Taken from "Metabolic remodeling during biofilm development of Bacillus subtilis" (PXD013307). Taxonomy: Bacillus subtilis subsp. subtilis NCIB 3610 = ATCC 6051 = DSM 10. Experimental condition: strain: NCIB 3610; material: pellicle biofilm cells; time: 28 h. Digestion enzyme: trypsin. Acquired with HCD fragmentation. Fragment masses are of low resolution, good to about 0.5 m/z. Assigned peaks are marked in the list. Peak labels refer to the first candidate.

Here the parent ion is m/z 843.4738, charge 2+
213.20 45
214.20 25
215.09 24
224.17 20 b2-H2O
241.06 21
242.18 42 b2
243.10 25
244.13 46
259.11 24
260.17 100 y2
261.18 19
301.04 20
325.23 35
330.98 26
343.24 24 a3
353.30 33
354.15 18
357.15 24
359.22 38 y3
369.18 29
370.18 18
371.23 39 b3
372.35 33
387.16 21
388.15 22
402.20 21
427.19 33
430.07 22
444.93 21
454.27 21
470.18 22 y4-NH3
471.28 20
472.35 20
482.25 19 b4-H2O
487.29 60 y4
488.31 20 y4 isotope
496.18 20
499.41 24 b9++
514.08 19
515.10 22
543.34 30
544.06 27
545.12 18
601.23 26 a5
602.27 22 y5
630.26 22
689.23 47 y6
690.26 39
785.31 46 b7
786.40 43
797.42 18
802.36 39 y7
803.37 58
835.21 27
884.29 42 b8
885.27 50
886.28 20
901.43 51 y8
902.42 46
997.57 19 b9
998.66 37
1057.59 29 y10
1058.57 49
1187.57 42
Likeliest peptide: KIEEEGVVLSDQVLK, 99%
PTMs: none | Theoretical neutral mass: 1684.9247 Da | Backbone bonds with an ion: 10 of 14 | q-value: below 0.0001 | From protein: Xanthine phosphoribosyltransferase (xpt, P42085) | Position in protein: 7-21 | Organism: Bacillus subtilis | Observed mass: 1684.933 Da